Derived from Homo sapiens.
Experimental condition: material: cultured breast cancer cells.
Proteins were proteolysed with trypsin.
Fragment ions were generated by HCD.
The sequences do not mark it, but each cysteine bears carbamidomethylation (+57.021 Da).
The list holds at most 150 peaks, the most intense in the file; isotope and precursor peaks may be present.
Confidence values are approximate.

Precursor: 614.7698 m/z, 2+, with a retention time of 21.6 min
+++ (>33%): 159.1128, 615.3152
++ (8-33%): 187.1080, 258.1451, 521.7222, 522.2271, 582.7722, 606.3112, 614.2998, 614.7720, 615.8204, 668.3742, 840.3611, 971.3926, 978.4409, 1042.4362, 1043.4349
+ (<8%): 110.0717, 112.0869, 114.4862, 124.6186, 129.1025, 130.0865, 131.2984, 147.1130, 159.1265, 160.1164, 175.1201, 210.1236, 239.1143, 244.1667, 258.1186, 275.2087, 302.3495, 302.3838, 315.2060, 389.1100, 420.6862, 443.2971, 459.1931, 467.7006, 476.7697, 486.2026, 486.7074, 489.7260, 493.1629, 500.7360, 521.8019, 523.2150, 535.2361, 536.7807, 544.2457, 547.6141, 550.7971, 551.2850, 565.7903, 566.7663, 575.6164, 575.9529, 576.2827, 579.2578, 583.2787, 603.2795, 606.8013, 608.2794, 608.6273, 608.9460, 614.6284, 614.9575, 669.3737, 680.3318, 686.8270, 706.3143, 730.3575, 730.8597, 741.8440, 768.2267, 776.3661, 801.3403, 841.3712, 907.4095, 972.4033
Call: SVAMCEM[+15.9949]EKK
Conf.: very high, 99%
Competing matches: -
Chemical formula: C48H85N13O18S3
Intensity explained: 51%
Bonds covered: 7 of 9
Measured neutral mass: 1227.525 Da
Stretches of unproven order: S1-V2, M7-E8
Identified fragments: 147.1130 = y1, 275.2087 = y2, 551.2850 = y4, 680.3318 = y5, 840.3611 = y6, 420.6862 = y6^2, 971.3926 = y7, 486.2026 = y7^2, 1042.4362 = y8, 521.7222 = y8^2, 187.1080 = b2, 258.1451 = b3, 129.1025 = y1-H2O, 130.0865 = y1-NH3, 776.3661 = y6-CH4SO, 978.4409 = y8-CH4SO, 489.7260 = y8-CH4SO^2, 159.1128 = a2, 582.7722 = parent-CH4SO^2, 614.7720 = parent^2, 160.1164 = a2 13C, 486.7074 = y7^2 13C, 522.2271 = y8^2 13C, 583.2787 = parent-CH4SO^2 13C, 841.3712 = y6 13C, 972.4033 = y7 13C, 1043.4349 = y8 13C